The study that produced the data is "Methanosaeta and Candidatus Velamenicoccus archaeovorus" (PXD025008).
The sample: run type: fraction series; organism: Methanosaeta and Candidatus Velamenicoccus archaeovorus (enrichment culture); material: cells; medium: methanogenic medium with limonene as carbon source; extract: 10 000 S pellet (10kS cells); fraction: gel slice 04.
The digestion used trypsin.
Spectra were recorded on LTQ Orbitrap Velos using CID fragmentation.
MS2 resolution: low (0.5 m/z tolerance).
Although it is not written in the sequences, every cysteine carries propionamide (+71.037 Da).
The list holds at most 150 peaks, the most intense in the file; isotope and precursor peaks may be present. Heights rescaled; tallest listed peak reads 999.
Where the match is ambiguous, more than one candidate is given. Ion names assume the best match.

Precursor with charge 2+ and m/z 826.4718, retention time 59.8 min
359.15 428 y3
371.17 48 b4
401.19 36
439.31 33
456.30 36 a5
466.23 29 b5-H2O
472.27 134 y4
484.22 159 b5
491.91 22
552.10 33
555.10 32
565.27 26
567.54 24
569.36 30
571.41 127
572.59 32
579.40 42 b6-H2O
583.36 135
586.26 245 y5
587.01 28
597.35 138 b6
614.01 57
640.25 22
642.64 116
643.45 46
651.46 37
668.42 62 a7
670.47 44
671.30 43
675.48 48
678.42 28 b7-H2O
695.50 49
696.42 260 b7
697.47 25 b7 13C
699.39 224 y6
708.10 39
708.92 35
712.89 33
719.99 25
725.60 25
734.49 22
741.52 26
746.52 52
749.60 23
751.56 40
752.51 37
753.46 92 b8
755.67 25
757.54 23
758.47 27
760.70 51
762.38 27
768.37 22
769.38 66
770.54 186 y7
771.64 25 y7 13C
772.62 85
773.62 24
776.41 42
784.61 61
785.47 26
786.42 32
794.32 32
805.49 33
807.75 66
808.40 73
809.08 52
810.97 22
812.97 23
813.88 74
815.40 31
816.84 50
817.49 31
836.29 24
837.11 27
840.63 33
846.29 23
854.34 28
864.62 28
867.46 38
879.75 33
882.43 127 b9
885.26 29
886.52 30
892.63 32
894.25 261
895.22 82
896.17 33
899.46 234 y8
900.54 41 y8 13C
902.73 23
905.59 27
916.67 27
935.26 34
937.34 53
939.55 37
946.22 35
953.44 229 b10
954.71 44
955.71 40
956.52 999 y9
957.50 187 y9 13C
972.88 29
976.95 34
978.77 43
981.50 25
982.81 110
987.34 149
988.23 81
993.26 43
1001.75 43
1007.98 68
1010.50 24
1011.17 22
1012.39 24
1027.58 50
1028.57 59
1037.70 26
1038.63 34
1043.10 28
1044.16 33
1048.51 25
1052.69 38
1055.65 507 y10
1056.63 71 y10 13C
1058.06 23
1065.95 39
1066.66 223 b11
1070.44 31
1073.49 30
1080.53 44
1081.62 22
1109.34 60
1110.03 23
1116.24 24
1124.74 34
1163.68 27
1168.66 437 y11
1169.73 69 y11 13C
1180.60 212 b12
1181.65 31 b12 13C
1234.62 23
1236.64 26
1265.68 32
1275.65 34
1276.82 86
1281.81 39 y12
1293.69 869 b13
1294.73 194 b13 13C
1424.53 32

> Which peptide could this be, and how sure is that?
IGEAIIVGEAINIPSR [0.99]

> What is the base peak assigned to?
You are looking at y9 at m/z 956.52, which corresponds to the last 9 residues (GEAINIPSR), charge 1+.

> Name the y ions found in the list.
y3, y4, y5, y6, y7, y8, y9, y10, y11 and y12.

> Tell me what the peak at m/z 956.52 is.
m/z 956.52: y9, the last 9 residues (GEAINIPSR), charge 1+.

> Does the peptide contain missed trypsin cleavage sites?
Missed sites: 0.